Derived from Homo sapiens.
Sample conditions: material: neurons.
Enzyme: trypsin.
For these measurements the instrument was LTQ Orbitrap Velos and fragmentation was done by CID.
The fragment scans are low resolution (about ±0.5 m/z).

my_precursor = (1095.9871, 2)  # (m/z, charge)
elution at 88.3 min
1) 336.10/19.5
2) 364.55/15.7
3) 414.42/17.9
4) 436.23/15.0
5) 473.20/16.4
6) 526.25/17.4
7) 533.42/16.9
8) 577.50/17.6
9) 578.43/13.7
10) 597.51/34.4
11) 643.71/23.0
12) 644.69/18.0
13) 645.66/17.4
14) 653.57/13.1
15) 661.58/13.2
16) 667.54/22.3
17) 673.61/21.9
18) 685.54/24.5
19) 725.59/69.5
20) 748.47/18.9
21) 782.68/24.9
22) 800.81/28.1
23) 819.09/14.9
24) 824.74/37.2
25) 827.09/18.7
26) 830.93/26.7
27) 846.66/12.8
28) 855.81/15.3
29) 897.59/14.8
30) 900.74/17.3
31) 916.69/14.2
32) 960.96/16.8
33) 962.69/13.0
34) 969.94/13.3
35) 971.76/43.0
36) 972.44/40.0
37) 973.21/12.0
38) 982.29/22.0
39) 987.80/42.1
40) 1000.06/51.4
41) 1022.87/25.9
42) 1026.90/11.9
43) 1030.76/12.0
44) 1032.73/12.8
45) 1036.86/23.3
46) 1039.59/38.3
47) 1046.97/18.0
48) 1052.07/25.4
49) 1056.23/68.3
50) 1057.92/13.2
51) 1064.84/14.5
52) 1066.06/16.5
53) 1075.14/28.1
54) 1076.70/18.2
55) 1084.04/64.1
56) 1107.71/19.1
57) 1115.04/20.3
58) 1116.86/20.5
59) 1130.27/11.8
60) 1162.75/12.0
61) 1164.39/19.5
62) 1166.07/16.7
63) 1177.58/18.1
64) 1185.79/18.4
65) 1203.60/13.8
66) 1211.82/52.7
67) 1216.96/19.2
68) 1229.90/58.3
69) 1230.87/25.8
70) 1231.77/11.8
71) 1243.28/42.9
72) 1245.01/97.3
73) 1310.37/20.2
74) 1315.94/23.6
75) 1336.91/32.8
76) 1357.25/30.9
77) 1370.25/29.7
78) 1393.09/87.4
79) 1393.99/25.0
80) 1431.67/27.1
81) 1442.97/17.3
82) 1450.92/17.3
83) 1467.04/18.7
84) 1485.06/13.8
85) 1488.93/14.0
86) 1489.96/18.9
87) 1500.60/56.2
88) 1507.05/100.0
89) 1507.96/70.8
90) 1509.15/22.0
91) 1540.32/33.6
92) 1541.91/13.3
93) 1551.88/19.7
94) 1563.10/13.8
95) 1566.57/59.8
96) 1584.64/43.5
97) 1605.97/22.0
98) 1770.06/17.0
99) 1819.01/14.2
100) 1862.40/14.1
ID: IDGDGQVNYEEFVQM(+15.99)MTAK (0.50); alternatively IDGDGQVNYEEFVQMM(+15.99)TAK (0.50)
Observed mass: 2189.960 Da
Explained peaks for the first candidate: 597.51 y5, 667.54 b7-H2O, 685.54 b7, 725.59 y6, 782.68 b8-NH3, 824.74 y7, 962.69 b9, 971.76 y8, 982.29 y17²⁺, 1039.59 y18²⁺, 1229.90 y10, 1230.87 y10 isotope, 1393.09 y11, 1393.99 y11 isotope, 1467.04 b13, 1488.93 y12-H2O, 1489.96 y12-NH3, 1507.05 y12, 1507.96 y12 isotope, 1605.97 y13